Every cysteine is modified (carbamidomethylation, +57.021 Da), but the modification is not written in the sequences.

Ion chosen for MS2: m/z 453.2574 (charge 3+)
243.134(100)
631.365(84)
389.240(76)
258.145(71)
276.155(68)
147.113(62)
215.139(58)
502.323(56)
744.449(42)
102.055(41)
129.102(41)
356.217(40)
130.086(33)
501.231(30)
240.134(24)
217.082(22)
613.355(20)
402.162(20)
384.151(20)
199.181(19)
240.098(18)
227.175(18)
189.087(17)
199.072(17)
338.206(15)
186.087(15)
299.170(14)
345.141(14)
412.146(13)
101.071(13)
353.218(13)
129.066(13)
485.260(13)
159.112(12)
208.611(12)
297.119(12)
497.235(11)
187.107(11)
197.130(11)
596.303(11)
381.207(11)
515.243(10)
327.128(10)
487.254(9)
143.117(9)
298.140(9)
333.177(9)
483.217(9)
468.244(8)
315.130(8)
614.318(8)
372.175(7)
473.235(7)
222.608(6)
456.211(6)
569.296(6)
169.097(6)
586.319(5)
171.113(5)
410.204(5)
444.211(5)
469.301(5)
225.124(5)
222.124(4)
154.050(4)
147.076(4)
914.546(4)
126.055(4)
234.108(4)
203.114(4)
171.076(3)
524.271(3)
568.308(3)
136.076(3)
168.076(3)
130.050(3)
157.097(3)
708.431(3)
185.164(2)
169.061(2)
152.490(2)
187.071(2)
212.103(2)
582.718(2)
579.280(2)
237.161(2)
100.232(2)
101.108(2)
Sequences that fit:
* VSEQGLIEILEK: 0.99
PTMs: none
Calculated mass: 1356.7500 Da
Precursor error: +0.2 ppm
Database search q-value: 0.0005
Stretches of unproven order: V1-S2, E3-Q4
Peak identities:
m/z 101.071: immonium Q
m/z 101.108: immonium K
m/z 102.055: immonium E
m/z 129.102: y1-H2O
m/z 130.086: y1-NH3
m/z 143.117: internal GL-CO
m/z 147.113: y1
m/z 159.112: a2
m/z 169.097: b2-H2O
m/z 171.113: internal GL
m/z 186.087: internal QG
m/z 187.107: b2
m/z 189.087: internal SE-CO
m/z 199.072: internal SE-H2O
m/z 199.181: internal LI-CO
m/z 215.139: internal IE-CO
m/z 217.082: internal SE
m/z 225.124: internal IE-H2O
m/z 227.175: internal LI
m/z 243.134: internal IE
m/z 258.145: y2-H2O
m/z 276.155: y2
m/z 297.119: internal EQG-H2O
m/z 298.140: b3-H2O
m/z 299.170: internal QGL
m/z 315.130: internal EQG
m/z 327.128: internal SEQ-H2O
m/z 338.206: internal LIE-H2O
m/z 345.141: internal SEQ
m/z 356.217: internal LIE
m/z 389.240: y3
m/z 402.162: internal SEQG
m/z 444.211: b4
m/z 469.301: internal LIEI
m/z 473.235: a5
m/z 483.217: b5-H2O
m/z 485.260: internal EILE
m/z 501.231: b5
m/z 502.323: y4
m/z 586.319: a6
m/z 596.303: b6-H2O
m/z 613.355: y5-H2O
m/z 614.318: b6
m/z 631.365: y5
m/z 744.449: y6

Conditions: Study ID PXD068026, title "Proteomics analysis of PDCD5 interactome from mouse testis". Species sampled: Mus musculus. Experimental condition: material: testis; genotype: wild type; extract: PDCD5 immunoprecipitate. The proteins had been digested by trypsin. The instrument used was Q Exactive Plus. Fragment peaks have been charge-reduced to 1+ wherever their charge could be determined.